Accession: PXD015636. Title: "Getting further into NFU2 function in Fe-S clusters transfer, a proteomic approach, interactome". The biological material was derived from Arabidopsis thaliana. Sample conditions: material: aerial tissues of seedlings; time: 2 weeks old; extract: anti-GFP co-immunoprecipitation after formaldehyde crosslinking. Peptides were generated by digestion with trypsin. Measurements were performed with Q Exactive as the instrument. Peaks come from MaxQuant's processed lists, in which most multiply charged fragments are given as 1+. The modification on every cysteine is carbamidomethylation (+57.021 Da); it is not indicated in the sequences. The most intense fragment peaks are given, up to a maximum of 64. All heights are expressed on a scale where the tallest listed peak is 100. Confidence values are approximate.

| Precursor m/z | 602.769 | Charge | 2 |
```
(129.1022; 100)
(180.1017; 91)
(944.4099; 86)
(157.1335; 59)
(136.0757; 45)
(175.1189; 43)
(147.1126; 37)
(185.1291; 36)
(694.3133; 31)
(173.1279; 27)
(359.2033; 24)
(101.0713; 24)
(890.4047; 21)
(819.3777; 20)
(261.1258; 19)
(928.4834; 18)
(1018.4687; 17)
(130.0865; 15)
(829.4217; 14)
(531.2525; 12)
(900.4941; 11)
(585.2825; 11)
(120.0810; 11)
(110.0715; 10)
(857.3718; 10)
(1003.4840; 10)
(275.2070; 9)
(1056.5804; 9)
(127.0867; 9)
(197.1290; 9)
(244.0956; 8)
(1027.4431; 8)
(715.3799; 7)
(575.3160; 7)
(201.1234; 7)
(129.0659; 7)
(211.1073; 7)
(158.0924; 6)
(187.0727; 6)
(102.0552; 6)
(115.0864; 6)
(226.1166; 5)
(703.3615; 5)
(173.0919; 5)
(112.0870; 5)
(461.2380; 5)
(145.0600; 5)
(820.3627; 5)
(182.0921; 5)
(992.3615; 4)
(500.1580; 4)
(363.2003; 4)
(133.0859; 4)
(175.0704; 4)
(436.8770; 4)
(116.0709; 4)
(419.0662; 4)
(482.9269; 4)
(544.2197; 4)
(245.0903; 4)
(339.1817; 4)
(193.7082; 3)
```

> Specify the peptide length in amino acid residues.
Its length is 10 residues.

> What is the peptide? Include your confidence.
IM[Oxidation]SYYGDSPR
Assignment confidence: 0.99

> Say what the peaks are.
| m/z | ion |
|---|---|
| 944.4099 | y8 |
| 136.0757 | imm(Y) |
| 175.1189 | y1 |
| 694.3133 | y6 |
| 359.2033 | y3 |
| 261.1258 | b2 |
| 531.2525 | y5 |
| 857.3718 | y7 |
| 197.1290 | b2-64 |
| 1027.4431 | y9-64 |
| 158.0924 | y1-17 |
| 112.0870 | imm(R-17) |